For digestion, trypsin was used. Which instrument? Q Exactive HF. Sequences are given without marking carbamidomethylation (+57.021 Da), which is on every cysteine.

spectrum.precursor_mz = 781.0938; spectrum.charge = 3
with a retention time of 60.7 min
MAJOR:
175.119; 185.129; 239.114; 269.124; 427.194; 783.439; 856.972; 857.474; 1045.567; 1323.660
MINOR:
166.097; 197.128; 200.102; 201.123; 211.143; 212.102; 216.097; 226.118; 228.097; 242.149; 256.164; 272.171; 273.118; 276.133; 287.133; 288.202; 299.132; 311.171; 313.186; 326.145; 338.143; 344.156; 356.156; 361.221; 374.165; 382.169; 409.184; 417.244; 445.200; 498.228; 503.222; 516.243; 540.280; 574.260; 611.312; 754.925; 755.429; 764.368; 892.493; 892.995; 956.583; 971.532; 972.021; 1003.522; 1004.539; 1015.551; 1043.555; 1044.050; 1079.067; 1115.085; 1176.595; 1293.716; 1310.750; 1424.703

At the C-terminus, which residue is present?
R (arginine).

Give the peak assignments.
{"175.119": "y1+", "956.583": "y8+", "1310.750": "y11+", "754.925": "y13++", "783.439": "y14++", "856.972": "y15++", "892.493": "y16++", "971.532": "y18++", "1043.555": "y20++", "1079.067": "y21++", "185.129": "b2+", "256.164": "b3+", "313.186": "b4+", "1293.716": "y11-NH3+", "540.280": "b7-H2O+", "611.312": "b8-H2O+", "200.102": "int. AAG", "216.097": "int. AGS", "273.118": "int. AGSG", "276.133": "int. AFG", "287.133": "int. AAGS", "755.429": "y13++ iso1", "857.474": "y15++ iso1", "892.995": "y16++ iso1"}

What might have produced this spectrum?
IAAGSGTAFGPTPQEQTVLALRR [99%]